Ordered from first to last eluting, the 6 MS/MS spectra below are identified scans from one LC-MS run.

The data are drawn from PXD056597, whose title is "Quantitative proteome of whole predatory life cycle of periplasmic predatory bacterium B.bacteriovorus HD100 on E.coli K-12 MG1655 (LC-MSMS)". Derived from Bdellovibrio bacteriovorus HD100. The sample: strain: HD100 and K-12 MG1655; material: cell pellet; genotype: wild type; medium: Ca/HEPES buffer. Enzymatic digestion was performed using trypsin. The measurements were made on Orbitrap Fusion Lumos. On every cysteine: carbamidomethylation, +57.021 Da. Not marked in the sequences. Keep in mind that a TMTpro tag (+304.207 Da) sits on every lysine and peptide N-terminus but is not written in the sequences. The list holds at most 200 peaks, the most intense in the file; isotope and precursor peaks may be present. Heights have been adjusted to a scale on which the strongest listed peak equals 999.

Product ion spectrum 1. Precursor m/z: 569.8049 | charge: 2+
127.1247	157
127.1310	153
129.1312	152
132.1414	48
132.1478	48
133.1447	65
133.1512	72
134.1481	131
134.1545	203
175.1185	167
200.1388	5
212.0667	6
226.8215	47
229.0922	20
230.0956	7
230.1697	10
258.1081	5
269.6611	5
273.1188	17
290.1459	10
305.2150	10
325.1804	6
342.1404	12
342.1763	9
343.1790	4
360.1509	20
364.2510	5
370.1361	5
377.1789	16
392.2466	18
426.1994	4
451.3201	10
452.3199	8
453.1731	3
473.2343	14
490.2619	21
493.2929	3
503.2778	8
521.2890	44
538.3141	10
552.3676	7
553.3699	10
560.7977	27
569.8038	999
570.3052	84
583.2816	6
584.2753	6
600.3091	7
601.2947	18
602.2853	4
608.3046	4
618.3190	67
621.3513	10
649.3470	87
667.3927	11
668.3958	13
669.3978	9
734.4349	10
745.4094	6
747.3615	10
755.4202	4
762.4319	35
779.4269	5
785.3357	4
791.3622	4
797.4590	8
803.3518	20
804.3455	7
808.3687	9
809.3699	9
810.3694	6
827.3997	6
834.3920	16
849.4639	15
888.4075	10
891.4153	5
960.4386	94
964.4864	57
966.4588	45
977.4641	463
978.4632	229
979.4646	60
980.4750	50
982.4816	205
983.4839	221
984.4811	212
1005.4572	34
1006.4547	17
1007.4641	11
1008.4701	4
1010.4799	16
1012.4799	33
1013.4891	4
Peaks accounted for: 127.1247 is tag reporter, 127.1310 is tag reporter, 129.1312 is tag reporter, 132.1414 is tag reporter, 132.1478 is tag reporter, 133.1447 is tag reporter, 133.1512 is tag reporter, 134.1481 is tag reporter, 134.1545 is tag reporter, 175.1185 is y1, 273.1188 is y2-NH3, 290.1459 is y2, 305.2150 is cleaved tag, 360.1509 is y3-NH3, 364.2510 is a1, 377.1789 is y3, 392.2466 is b1, 473.2343 is y4-NH3, 490.2619 is y4, 493.2929 is a2, 503.2778 is b2-H2O, 521.2890 is b2, 560.7977 is precursor-H2O^2, 569.8038 is precursor^2, 570.3052 is precursor^2 13C, 600.3091 is y5-H2O, 601.2947 is y5-NH3, 618.3190 is y5, 621.3513 is a3, 649.3470 is b3, 734.4349 is a4, 745.4094 is b4-NH3, 747.3615 is y6, 762.4319 is b4, 849.4639 is b5, 964.4864 is b6
Best hit: SEQLSDR [confident]
Explained intensity: 58% | Source protein: Valine--tRNA ligase (valS, Q6MQK8) | Protein positions: 4-10 | Species: Bdellovibrio bacteriovorus

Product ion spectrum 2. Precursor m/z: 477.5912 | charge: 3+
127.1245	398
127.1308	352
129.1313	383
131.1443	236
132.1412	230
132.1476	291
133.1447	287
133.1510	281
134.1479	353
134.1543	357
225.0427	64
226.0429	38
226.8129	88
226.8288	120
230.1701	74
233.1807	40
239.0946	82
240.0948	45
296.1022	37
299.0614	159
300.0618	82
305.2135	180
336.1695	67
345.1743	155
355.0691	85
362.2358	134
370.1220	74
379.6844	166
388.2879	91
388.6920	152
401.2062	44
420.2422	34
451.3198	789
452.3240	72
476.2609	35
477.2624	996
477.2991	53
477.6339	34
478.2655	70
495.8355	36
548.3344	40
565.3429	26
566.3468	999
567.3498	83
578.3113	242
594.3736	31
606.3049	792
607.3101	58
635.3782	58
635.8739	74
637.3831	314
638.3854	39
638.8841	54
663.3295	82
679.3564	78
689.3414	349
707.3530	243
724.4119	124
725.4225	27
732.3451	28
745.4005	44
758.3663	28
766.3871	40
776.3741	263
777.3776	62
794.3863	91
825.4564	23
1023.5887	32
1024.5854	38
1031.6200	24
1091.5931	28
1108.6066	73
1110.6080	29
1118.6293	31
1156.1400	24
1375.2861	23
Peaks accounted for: 127.1245 is tag reporter, 127.1308 is tag reporter, 129.1313 is tag reporter, 131.1443 is tag reporter, 132.1412 is tag reporter, 132.1476 is tag reporter, 133.1447 is tag reporter, 133.1510 is tag reporter, 134.1479 is tag reporter, 134.1543 is tag reporter, 305.2135 is cleaved tag, 362.2358 is b1, 451.3198 is y1, 452.3240 is y1 13C, 548.3344 is y2-H2O, 566.3468 is y2, 567.3498 is y2 13C, 578.3113 is a3, 606.3049 is b3, 607.3101 is b3 13C, 637.3831 is y3, 638.3854 is y3 13C, 679.3564 is a4, 689.3414 is b4-H2O, 707.3530 is b4, 724.4119 is y4, 766.3871 is a5, 776.3741 is b5-H2O, 777.3776 is b5-H2O 13C, 794.3863 is b5, 825.4564 is y5
Best hit: GDETSADK [confident]
Explained intensity: 69% | Source protein: Peptidase M48 domain-containing protein (Bd2068, Q6MLE4) | Protein positions: 197-204 | Species: Bdellovibrio bacteriovorus

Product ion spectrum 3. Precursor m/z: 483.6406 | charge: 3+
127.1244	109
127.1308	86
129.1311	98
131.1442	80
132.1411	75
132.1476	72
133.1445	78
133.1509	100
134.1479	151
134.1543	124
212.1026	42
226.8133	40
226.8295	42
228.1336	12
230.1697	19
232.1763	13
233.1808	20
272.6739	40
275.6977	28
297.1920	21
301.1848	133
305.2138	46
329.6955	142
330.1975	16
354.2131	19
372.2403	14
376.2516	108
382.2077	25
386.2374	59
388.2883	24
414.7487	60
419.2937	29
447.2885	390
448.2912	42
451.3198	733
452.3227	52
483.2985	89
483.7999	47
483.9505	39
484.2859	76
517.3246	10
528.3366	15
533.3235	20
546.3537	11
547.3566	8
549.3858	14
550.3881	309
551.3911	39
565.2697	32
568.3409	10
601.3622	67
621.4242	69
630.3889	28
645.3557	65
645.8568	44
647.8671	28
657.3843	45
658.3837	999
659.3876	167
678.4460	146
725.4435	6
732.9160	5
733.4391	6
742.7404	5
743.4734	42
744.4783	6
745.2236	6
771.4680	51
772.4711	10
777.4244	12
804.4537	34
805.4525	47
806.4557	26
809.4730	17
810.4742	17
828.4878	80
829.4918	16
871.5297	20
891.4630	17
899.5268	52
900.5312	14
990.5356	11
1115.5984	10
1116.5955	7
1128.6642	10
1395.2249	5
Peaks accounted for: 127.1244 is tag reporter, 127.1308 is tag reporter, 129.1311 is tag reporter, 131.1442 is tag reporter, 132.1411 is tag reporter, 132.1476 is tag reporter, 133.1445 is tag reporter, 133.1509 is tag reporter, 134.1479 is tag reporter, 134.1543 is tag reporter, 212.1026 is internal PGG, 228.1336 is internal GGL, 275.6977 is y2^2, 305.2138 is cleaved tag, 376.2516 is b1, 382.2077 is internal PGGLG, 419.2937 is a2, 447.2885 is b2, 448.2912 is b2 13C, 451.3198 is y1, 452.3227 is y1 13C, 550.3881 is y2, 551.3911 is y2 13C, 601.3622 is b4, 621.4242 is y3, 630.3889 is a5, 658.3837 is b5, 659.3876 is b5 13C, 678.4460 is y4, 743.4734 is a6, 744.4783 is a6 13C, 771.4680 is b6, 772.4711 is b6 13C, 810.4742 is b7-H2O, 828.4878 is b7, 829.4918 is b7 13C, 871.5297 is a8, 899.5268 is b8, 900.5312 is b8 13C
Best hit: AAPGGLGAVK [confident]
Explained intensity: 76% | Source protein: branched-chain-amino-acid transaminase (ilvE, Q6MNU9) | Protein positions: 186-195 | Species: Bdellovibrio bacteriovorus
Probable co-eluting peptide: RVNVLFQDR/3 at m/z 484.29, with 565.2697 is y4, 777.4244 is y6, 891.4630 is y7, 990.5356 is y8

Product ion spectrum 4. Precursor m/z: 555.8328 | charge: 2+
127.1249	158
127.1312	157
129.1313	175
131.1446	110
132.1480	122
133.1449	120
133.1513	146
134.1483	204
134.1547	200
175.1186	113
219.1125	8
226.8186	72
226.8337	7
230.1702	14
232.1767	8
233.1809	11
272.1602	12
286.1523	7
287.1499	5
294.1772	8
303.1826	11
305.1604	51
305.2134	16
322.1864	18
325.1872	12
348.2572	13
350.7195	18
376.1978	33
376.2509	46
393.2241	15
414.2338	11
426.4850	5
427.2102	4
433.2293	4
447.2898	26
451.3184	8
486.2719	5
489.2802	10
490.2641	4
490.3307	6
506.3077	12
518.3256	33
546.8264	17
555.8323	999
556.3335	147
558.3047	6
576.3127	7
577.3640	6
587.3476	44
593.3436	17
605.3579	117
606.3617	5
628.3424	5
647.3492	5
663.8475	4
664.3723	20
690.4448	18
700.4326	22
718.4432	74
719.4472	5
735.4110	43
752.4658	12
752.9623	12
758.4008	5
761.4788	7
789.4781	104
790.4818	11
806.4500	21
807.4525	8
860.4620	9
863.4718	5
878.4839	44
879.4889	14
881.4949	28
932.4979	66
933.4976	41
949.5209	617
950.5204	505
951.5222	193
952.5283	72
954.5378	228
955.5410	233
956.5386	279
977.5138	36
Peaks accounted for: 127.1249 is tag reporter, 127.1312 is tag reporter, 129.1313 is tag reporter, 131.1446 is tag reporter, 132.1480 is tag reporter, 133.1449 is tag reporter, 133.1513 is tag reporter, 134.1483 is tag reporter, 134.1547 is tag reporter, 175.1186 is y1, 272.1602 is internal ASL, 305.1604 is y2-NH3, 305.2134 is cleaved tag, 322.1864 is y2, 348.2572 is a1, 376.1978 is y3-NH3, 376.2509 is b1, 393.2241 is y3, 447.2898 is b2, 489.2802 is y4-NH3, 490.3307 is a3, 506.3077 is y4, 518.3256 is b3, 546.8264 is precursor-H2O^2, 555.8323 is precursor^2, 556.3335 is precursor^2 13C, 576.3127 is y5-NH3, 577.3640 is a4, 587.3476 is b4-H2O, 593.3436 is y5, 605.3579 is b4, 606.3617 is b4 13C, 647.3492 is y6-NH3, 664.3723 is y6, 690.4448 is a5, 700.4326 is b5-H2O, 718.4432 is b5, 719.4472 is b5 13C, 735.4110 is y7, 761.4788 is a6, 789.4781 is b6, 790.4818 is b6 13C
Best hit: AAASLAFR [confident]
Explained intensity: 57% | Source protein: Elongation factor G 1 (fusA1, Q6MJ13) | Protein positions: 590-597 | Species: Bdellovibrio bacteriovorus

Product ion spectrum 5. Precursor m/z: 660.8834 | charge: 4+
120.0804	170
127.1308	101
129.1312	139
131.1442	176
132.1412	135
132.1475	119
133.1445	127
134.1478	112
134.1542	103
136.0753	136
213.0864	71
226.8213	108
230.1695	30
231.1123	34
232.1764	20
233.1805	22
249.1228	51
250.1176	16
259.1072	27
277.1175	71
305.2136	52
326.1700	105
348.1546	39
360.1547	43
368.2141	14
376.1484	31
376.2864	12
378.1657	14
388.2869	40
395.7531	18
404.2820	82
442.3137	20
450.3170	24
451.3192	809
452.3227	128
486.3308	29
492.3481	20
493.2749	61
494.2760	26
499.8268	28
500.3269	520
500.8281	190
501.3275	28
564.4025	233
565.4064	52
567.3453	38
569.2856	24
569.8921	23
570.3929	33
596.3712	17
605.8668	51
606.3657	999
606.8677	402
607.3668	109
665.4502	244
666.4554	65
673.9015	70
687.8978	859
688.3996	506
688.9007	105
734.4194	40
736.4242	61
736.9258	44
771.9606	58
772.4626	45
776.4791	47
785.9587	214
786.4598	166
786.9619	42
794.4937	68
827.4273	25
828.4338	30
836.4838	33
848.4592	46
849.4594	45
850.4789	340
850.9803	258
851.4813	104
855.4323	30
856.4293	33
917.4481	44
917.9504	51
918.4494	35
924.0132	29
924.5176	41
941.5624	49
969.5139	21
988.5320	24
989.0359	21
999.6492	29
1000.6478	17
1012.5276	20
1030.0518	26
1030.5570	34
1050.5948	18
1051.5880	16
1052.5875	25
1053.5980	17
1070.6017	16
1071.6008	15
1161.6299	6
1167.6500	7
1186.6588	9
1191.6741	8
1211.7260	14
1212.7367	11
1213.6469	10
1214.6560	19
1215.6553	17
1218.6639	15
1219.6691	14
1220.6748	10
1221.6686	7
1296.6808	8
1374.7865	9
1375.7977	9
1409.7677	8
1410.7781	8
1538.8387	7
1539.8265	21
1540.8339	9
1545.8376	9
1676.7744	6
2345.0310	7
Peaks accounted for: 120.0804 is imm(F), 127.1308 is tag reporter, 129.1312 is tag reporter, 131.1442 is tag reporter, 132.1412 is tag reporter, 132.1475 is tag reporter, 133.1445 is tag reporter, 134.1478 is tag reporter, 134.1542 is tag reporter, 136.0753 is imm(Y), 213.0864 is internal PD, 249.1228 is internal EF-CO, 259.1072 is internal EF-H2O, 277.1175 is internal EF, 305.2136 is cleaved tag, 326.1700 is internal PVE, 360.1547 is internal FET-H2O, 376.1484 is internal PDY, 376.2864 is a1, 378.1657 is internal FET, 404.2820 is b1, 451.3192 is y1, 452.3227 is y1 13C, 500.3269 is b3^2, 500.8281 is b3^2 13C, 501.3275 is b3^2 13C2, 564.4025 is y2, 565.4064 is y2 13C, 567.3453 is b2, 596.3712 is internal YK, 606.3657 is b5^2, 606.8677 is b5^2 13C, 607.3668 is b5^2 13C2, 665.4502 is y3, 666.4554 is y3 13C, 687.8978 is b6^2, 688.3996 is b6^2 13C, 688.9007 is b6^2 13C2, 736.4242 is b7^2, 736.9258 is b7^2 13C, 776.4791 is y4-H2O, 785.9587 is b8^2, 786.4598 is b8^2 13C, 786.9619 is b8^2 13C2, 794.4937 is y4, 850.4789 is b9^2, 850.9803 is b9^2 13C, 851.4813 is b9^2 13C2, 924.0132 is b10^2, 924.5176 is b10^2 13C, 941.5624 is y5, 988.5320 is b11^2, 989.0359 is b11^2 13C, 999.6492 is b3, 1000.6478 is b3 13C, 1030.0518 is b12-H2O^2, 1030.5570 is b12-H2O^2 13C, 1052.5875 is y6-H2O, 1053.5980 is y6-H2O 13C, 1070.6017 is y6, 1071.6008 is y6 13C, 1211.7260 is b5, 1212.7367 is b5 13C, 1374.7865 is b6, 1375.7977 is b6 13C
Best hit: VYKPDYPVEFETIK [confident]
Explained intensity: 85% | Source protein: KAP NTPase domain-containing protein (Bd0194, Q6MR98) | Protein positions: 623-636 | Species: Bdellovibrio bacteriovorus

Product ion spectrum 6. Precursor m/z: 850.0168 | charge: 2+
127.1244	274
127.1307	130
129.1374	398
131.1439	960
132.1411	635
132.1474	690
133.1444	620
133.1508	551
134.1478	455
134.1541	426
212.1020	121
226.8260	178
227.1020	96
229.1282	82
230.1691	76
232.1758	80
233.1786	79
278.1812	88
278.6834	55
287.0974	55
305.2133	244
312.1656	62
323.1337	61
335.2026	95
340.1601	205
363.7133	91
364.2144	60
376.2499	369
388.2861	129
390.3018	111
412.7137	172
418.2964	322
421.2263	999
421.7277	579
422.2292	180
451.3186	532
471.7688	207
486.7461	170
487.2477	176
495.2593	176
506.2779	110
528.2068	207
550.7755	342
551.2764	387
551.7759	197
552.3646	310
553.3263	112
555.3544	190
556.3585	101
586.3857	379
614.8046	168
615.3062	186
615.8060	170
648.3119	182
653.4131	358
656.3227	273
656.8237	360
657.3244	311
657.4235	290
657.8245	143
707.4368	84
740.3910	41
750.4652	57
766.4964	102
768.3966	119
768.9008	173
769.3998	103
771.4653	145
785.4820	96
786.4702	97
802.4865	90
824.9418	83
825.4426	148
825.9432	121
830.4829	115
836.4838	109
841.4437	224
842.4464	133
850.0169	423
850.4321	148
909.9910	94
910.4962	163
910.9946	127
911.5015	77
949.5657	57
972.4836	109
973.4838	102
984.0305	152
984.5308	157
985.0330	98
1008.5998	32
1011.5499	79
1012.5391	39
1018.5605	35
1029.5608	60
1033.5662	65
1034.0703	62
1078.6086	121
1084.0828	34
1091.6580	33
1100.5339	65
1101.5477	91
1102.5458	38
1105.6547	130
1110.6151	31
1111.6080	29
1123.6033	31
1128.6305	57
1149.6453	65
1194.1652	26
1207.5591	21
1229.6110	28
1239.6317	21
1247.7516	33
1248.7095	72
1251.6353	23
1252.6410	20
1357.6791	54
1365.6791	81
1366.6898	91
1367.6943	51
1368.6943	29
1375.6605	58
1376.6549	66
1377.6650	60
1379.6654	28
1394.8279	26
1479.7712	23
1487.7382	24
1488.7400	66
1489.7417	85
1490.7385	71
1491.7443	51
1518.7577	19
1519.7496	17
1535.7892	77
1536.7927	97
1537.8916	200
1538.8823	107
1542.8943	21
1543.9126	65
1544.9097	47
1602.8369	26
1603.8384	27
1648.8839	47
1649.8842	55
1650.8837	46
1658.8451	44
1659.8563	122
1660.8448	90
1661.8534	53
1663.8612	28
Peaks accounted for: 127.1244 is tag reporter, 127.1307 is tag reporter, 129.1374 is tag reporter, 131.1439 is tag reporter, 132.1411 is tag reporter, 132.1474 is tag reporter, 133.1444 is tag reporter, 133.1508 is tag reporter, 134.1478 is tag reporter, 134.1541 is tag reporter, 305.2133 is cleaved tag, 451.3186 is y1, 707.4368 is b4, 750.4652 is y4, 836.4838 is b5, 850.0169 is precursor^2, 949.5657 is b6, 1078.6086 is b7, 1091.6580 is y7, 1149.6453 is b8, 1247.7516 is y9, 1248.7095 is b9
Best hit: FGVVELEAVK [fairly confident]
Explained intensity: 30% | Source protein: cysteine desulfurase (spl1, Q6MNP8) | Protein positions: 145-154 | Species: Bdellovibrio bacteriovorus
Probable co-eluting peptide: IHNGDMQQTVFGILGINEEEQREK/4 at m/z 849.20, with 555.3544 is b2, 841.4437 is b5, 972.4836 is b6, 1535.7892 is y10, 1648.8839 is y11